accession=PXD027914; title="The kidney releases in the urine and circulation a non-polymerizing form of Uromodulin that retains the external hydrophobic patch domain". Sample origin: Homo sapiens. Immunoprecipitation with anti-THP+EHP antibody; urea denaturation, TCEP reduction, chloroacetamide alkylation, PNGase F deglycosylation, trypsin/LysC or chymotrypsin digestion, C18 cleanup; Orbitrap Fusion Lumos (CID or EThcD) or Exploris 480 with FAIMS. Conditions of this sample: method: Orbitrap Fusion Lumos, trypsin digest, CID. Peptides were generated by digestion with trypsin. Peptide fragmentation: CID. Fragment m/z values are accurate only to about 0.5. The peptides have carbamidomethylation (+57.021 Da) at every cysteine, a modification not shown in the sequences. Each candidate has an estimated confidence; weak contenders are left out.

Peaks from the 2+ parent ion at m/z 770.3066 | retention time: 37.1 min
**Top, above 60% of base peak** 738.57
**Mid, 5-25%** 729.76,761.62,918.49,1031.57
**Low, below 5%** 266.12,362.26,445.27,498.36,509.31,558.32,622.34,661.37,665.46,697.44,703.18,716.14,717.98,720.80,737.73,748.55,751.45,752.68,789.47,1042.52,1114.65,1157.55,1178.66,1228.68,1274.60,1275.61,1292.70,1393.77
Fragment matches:
266.12 y2
761.62 p-H2O^2+
1274.60 b13
1275.61 b13 13C
Top candidate: TDSCQGDSGGPLVCS 50%; alternatively other 50%